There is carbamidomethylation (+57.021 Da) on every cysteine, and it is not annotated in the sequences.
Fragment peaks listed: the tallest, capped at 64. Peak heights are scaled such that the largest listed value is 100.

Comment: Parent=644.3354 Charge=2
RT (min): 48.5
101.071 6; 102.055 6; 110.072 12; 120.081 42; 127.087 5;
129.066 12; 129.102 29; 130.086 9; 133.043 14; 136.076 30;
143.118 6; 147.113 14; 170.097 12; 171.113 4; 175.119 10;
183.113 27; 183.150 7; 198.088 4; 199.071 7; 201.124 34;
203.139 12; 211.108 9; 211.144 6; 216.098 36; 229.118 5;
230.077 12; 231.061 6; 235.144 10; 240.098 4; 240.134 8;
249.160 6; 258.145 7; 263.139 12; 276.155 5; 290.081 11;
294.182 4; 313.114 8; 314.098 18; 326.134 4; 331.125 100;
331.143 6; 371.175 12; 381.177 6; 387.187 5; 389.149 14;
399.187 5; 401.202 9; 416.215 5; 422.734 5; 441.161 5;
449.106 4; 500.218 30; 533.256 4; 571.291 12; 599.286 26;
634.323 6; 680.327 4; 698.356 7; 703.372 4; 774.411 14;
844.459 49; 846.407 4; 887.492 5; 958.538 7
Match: TNDIPLCEVVK
Confidence in the match: almost certain, 99%
Other candidates: n/a
Modifications: only the fixed ones
Protein: Complement factor H (CFH, F7E3H8)
Cleavage: one end was not made by the enzyme
Order taken from the database: T1-N2, P5-L6, C7-V10
Labelled peaks:
* 147.113 = y1
* 634.323 = y5
* 844.459 = y7
* 422.734 = y7^2+
* 216.098 = b2
* 331.125 = b3
* 129.102 = y1-18
* 130.086 = y1-17
* 198.088 = b2-18
* 199.071 = b2-17
* 313.114 = b3-18
* 314.098 = b3-17
* 371.175 = int(PLC)
* 389.149 = int(CEV)
* 500.218 = int(PLCE)
* 599.286 = int(PLCEV)
* 698.356 = int(PLCEVV)
* 102.055 = immonium E
* 133.043 = immonium C(cam)

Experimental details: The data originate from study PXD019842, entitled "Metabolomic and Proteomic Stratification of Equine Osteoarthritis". Taxon: Equus caballus. Recorded for this sample: material: synovial fluid; extract: ProteoMiner depleted. Protease: trypsin. The peptides were measured on Q Exactive.